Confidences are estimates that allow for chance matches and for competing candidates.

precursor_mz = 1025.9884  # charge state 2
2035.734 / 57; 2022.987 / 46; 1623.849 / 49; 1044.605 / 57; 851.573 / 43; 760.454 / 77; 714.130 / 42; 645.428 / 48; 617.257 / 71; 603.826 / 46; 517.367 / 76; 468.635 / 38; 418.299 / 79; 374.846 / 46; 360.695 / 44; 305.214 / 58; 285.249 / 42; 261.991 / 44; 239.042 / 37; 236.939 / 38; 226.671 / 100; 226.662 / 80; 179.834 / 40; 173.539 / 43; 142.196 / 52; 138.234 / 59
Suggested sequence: [+304.2071]-LVQDVANNTNEEAGDGT [moderate]
Precursor neutral mass: 2049.962 Da
Fragment annotation:
ion	m/z
tag ion	305.214
b1	418.299
b2	517.367
b3	645.428
b4	760.454
b7	1044.605

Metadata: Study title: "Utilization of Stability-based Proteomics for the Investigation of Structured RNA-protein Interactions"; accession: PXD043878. Derived from Homo sapiens. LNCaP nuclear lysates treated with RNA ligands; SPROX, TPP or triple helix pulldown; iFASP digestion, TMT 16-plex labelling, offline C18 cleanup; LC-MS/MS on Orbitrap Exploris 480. For digestion, trypsin was used. Spectra were acquired by HCD fragmentation; the instrument was Orbitrap Exploris 480.